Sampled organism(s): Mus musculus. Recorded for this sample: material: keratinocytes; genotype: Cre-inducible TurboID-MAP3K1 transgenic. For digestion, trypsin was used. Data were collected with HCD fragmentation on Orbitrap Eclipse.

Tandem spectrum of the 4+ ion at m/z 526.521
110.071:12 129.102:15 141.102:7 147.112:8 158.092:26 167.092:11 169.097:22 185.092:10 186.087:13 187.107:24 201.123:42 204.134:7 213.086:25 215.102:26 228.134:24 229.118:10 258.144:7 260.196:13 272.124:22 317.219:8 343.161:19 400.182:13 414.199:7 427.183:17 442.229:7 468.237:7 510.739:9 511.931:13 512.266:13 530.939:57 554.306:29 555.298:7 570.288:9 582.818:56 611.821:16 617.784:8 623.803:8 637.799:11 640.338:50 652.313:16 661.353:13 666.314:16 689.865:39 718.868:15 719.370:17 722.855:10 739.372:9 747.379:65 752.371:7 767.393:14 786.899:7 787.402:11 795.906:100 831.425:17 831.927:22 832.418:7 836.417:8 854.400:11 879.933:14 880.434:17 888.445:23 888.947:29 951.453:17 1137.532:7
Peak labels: {"147.112": "y1", "260.196": "y2", "582.818": "y9^2", "640.338": "y10^2", "689.865": "y11^2", "747.379": "y12^2", "795.906": "y13^2", "530.939": "y13^3", "831.425": "y14^2", "888.445": "y15^2", "215.102": "b2", "442.229": "b4", "129.102": "y1-H2O", "786.899": "y13-H2O^2", "879.933": "y15-NH3^2", "187.107": "a2", "141.102": "int. AP-CO", "158.092": "int. NA-CO", "169.097": "int. AP", "185.092": "int. PD-CO", "186.087": "int. NA", "201.123": "int. DI-CO", "213.086": "int. PD", "228.134": "int. IN", "229.118": "int. DI", "343.161": "int. DIN", "414.199": "int. DINA", "427.183": "int. PDVD", "110.071": "H immonium", "787.402": "y13-H2O^2 13C", "831.927": "y14^2 13C", "880.434": "y15-NH3^2 13C", "888.947": "y15^2 13C"}
Call: VDINAPDVDVRGPDWH[+57.0215]LK (0.30); else VDINAPDVDVRGPD[+57.0215]WHLK (0.15); else VDINAPD[+57.0215]VDVRGPDWHLK (0.10); else VDINAPDVD[+57.0215]VRGPDWHLK (0.10)
These differ only in where the modification sits.
Observed mass: 2102.055 Da